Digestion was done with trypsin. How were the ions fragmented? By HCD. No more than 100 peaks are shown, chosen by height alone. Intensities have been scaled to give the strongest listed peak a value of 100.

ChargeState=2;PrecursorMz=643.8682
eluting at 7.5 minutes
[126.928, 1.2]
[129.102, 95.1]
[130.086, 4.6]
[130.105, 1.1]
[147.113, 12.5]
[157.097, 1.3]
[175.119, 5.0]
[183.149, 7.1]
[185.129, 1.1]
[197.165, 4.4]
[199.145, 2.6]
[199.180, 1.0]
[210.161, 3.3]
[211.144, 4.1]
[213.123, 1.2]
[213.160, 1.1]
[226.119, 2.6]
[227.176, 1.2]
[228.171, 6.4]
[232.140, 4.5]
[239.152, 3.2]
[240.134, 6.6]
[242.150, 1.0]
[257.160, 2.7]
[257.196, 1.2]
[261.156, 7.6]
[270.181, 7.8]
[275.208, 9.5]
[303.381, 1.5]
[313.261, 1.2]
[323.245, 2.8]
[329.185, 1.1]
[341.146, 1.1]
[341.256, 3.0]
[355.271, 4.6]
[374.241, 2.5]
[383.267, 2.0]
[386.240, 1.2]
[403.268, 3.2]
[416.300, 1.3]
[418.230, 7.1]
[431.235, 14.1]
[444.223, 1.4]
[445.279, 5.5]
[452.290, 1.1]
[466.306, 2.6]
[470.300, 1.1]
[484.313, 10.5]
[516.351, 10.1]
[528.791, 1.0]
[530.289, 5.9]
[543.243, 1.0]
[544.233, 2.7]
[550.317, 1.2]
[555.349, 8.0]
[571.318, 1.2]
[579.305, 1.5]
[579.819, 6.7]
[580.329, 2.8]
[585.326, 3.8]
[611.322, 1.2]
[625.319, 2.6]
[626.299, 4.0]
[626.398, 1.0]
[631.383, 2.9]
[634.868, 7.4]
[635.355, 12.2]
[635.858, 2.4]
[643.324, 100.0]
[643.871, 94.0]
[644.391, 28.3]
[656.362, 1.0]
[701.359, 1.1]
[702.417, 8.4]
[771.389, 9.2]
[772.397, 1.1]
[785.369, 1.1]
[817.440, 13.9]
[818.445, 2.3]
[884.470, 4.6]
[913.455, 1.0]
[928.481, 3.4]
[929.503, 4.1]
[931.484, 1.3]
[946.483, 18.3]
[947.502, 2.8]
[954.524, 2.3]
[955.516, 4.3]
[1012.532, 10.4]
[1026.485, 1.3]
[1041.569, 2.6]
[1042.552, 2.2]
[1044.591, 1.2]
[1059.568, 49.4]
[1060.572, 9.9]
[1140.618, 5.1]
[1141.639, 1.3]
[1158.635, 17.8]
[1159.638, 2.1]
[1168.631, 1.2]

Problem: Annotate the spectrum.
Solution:
ion	m/z
y1-H2O	129.102
p 2+	643.871
y9	1059.568
y8	946.483
y10	1158.635
y7	817.440
y1	147.113
p-NH3 2+	635.355
b9	1012.532
y4	516.351
y9 isotope	1060.572
y2	275.208
b7	771.389
y6	702.417
p-H2O 2+	634.868
y10 2+	579.819
b2	228.171
y9 2+	530.289
b10	1140.618
y1-NH3	130.086
b8	884.470
b2-NH3	211.144
b5	585.326
y8-H2O	928.481
b2-H2O	210.161
y3	403.268
b3	341.256
y5	631.383
b3-H2O	323.245
int QK	257.160
y9-H2O	1041.569
p-NH3 2+ isotope	635.858
y7 isotope	818.445
y9-NH3	1042.552
y10 isotope	1159.638
a3	313.261
y3-NH3	386.240
y2-H2O	257.196
y1-H2O isotope	130.105
b4-H2O	452.290
b7 isotope	772.397
int VL	213.160
b4	470.300
b6	656.362
int LQ	242.150

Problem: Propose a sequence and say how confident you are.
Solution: KVLEDADLQKK
Assignment confidence: 0.99

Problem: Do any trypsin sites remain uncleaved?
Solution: Yes, 2; the enzyme did not cut after K1 and K10.

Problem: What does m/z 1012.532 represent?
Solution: It is b9 at m/z 1012.532: the first 9 residues (KVLEDADLQ), charge 1+.

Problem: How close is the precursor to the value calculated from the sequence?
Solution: The calculated m/z comes out at 643.8694, for an error of -1.8 ppm.

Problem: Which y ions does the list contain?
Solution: y1, y2, y3, y4, y5, y6, y7, y8, y9 and y10.